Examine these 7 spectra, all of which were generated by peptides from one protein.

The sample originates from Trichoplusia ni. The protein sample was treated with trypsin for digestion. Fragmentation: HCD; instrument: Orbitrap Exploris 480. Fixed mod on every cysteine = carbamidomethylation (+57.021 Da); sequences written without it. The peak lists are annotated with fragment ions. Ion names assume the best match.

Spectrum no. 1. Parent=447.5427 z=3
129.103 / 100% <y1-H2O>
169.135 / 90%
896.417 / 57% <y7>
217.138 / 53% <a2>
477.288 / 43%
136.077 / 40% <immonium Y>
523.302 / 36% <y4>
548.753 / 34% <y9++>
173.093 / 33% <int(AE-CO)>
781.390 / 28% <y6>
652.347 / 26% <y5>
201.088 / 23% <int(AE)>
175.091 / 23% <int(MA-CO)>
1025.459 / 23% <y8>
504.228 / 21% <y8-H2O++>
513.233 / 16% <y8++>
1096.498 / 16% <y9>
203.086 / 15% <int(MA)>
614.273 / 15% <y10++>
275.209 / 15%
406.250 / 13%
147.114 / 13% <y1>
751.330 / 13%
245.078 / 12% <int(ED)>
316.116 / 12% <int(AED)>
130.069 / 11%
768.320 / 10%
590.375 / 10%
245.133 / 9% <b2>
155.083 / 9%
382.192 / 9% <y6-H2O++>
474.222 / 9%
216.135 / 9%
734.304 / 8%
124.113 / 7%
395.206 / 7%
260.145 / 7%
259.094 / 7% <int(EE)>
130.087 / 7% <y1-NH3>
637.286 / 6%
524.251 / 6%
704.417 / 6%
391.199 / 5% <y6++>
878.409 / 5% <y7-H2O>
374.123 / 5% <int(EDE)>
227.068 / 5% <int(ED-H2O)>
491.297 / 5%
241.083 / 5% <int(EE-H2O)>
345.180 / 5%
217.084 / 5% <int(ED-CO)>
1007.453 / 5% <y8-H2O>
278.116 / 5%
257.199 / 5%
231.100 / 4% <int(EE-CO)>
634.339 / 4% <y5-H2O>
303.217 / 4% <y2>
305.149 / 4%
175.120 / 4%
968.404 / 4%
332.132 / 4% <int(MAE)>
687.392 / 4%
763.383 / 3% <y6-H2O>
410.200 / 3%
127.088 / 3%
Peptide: LMAEDEEGYRK
Match confidence: 99%

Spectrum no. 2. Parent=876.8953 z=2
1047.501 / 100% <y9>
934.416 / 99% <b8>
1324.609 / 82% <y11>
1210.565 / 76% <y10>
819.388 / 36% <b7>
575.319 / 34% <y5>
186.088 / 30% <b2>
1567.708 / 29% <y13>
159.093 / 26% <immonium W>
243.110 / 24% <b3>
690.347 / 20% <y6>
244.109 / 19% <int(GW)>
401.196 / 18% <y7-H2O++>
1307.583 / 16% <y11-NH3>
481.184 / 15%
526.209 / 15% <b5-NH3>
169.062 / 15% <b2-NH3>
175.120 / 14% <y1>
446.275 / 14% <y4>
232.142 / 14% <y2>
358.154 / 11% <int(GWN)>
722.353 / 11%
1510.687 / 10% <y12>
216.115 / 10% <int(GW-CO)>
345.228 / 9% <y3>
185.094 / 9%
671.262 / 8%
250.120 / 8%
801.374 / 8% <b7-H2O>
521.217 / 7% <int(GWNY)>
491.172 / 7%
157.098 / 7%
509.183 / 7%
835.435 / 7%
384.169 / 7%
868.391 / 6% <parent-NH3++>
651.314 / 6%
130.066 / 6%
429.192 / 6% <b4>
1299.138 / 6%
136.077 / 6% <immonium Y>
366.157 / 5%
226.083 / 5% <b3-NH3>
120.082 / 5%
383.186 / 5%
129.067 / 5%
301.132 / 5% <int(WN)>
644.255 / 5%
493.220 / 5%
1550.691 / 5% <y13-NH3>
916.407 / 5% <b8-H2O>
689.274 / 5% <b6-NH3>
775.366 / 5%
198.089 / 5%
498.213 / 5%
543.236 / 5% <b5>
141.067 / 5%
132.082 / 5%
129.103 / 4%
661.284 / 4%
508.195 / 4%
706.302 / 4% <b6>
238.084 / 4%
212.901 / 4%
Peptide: GQGWNYLDEDETLGR
Match confidence: 99%

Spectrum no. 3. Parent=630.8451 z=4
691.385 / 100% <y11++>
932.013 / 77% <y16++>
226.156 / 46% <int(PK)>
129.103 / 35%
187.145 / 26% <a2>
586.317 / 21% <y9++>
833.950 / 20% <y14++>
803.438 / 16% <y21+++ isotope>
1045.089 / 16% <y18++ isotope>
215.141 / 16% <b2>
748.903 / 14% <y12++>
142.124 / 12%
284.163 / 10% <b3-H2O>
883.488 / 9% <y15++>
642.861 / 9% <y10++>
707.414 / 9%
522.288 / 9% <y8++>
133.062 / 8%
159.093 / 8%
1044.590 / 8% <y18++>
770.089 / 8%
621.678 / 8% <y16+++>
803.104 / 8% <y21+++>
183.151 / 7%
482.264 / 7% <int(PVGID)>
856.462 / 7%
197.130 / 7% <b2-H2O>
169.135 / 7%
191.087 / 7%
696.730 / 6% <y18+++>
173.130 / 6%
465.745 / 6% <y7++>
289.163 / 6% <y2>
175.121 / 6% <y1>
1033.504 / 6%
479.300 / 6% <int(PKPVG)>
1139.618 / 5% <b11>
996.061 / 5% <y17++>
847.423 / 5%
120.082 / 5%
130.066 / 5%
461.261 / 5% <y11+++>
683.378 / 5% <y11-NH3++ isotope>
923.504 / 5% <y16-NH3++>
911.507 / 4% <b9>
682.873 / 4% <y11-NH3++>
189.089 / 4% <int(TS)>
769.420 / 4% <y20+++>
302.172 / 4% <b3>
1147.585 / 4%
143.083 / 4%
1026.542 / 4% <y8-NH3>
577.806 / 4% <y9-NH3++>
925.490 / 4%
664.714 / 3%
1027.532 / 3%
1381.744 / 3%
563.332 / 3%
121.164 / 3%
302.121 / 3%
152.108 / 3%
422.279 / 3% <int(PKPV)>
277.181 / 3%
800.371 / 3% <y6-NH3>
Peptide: ITSMPKPVGIDPLQILNERENR
Match confidence: 99%

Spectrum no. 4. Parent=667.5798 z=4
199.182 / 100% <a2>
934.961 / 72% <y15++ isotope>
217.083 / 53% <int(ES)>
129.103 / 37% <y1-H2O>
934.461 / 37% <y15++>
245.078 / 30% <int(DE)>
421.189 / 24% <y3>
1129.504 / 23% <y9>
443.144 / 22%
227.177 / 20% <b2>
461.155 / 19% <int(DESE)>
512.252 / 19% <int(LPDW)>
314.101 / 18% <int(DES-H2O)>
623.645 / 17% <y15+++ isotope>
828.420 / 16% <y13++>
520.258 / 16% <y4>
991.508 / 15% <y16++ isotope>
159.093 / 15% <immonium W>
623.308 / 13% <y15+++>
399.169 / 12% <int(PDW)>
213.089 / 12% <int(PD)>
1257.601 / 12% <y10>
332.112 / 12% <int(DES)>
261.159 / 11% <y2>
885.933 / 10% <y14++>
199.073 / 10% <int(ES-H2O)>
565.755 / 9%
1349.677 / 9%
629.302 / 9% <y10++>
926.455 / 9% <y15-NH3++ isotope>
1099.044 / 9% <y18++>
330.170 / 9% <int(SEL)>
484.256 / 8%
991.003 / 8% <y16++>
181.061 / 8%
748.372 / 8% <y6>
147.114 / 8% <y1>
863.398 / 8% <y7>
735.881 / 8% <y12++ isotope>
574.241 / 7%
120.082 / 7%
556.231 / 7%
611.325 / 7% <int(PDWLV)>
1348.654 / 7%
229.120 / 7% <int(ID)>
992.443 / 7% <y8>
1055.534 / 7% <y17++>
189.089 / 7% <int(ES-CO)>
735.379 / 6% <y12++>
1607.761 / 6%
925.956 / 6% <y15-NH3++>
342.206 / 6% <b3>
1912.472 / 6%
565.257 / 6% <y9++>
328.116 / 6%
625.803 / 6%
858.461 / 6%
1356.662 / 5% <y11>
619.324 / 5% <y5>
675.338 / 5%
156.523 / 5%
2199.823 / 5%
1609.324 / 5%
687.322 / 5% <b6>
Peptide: LIDESELPDWLVKHEDEVVCNK
Match confidence: 99%

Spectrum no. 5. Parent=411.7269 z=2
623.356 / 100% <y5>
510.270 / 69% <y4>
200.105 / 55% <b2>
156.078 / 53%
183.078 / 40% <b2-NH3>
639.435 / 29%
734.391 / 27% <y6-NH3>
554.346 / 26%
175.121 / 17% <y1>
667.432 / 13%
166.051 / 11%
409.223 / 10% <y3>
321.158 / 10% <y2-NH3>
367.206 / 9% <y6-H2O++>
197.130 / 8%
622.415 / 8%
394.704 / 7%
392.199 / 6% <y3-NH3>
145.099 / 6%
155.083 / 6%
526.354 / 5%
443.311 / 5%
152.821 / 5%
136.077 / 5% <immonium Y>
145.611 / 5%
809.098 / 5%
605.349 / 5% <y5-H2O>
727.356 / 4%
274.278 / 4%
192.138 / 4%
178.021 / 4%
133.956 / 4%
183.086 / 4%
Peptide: AQITAYR
Match confidence: 95%

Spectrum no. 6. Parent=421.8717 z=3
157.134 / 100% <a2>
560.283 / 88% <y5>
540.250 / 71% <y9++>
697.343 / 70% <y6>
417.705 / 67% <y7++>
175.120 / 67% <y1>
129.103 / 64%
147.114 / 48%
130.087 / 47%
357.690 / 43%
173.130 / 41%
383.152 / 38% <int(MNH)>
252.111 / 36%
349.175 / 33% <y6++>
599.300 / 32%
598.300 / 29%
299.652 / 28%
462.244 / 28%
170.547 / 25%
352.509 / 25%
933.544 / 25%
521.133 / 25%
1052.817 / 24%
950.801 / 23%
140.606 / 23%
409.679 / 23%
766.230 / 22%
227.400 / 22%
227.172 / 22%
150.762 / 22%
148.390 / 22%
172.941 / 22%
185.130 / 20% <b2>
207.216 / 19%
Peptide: AIMNHHANAER
Match confidence: 99%

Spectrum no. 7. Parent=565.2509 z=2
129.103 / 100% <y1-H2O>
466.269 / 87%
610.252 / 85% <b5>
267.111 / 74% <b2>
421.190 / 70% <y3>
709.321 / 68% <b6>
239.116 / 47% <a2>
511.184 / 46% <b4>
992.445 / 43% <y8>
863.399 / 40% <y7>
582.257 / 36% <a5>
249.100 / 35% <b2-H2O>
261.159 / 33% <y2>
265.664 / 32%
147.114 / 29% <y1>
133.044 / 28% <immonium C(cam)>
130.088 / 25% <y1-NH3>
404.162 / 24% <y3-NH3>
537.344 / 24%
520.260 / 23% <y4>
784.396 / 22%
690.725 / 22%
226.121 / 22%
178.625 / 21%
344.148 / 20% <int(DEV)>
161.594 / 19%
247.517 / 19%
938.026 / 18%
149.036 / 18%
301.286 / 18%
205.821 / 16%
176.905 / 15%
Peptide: HEDEVVCNK
Match confidence: 99%

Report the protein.
ATP-dependent helicase brm (LOC113492515, A0A7E5VBY5).